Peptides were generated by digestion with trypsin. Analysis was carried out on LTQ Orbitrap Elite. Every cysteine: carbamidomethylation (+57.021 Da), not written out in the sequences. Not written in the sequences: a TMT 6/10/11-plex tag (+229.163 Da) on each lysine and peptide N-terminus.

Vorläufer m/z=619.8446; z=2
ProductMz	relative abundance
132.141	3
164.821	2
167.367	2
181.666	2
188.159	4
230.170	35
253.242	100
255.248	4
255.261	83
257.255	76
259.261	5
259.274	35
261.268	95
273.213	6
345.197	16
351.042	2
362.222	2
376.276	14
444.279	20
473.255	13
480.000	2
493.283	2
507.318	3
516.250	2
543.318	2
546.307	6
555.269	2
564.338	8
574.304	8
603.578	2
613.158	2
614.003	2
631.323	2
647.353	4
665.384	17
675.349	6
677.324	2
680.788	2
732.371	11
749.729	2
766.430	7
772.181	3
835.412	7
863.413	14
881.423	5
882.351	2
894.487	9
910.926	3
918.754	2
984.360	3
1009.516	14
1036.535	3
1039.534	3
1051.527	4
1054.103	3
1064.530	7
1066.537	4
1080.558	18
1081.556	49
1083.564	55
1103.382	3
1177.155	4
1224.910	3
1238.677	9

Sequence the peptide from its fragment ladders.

The precursor ion (m/z 619.8446, charge 2+) has a neutral mass of 1237.675 Da.

y-ion series, C-terminus onward, starting at 19.018 (water plus a proton):
y1 376.276: +357.258 = K(+229.16)
y2 507.318: +131.042 = M
y3 564.338: +57.020 = G
y4 665.384: +101.046 = T
y5 766.430: +101.046 = T
y6 894.487: +128.057 = Q
From the last y ion to the intact peptide (MH+): 344.19 = D with the terminal +229.16

Stepping through the b ions from the N-terminus, beginning from a proton (1.007):
b1 345.197: +344.190 = D with the terminal +229.16
b2 473.255: +128.058 = Q
b3 574.304: +101.049 = T
b4 675.349: +101.045 = T
b5 732.371: +57.022 = G
b6 863.413: +131.042 = M
Subtracting water and the last b ion from MH+: 357.26 = K(+229.16)

The peptide that matches is DQTTGMK, with a calculated mass of 1237.674 Da.

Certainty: confident, 99%
Assigned peaks:
| m/z | ion |
|---|---|
| 230.170 | whole tag |
| 665.384 | y4 |
| 345.197 | b1 |
| 376.276 | y1 |
| 863.413 | b6 |
| 473.255 | b2 |
| 732.371 | b5 |
| 1238.677 | p |
| 894.487 | y6 |
| 564.338 | y3 |
| 574.304 | b3 |
| 835.412 | a6 |
| 766.430 | y5 |
| 675.349 | b4 |
| 546.307 | a3 |
| 647.353 | a4 |
| 507.318 | y2 |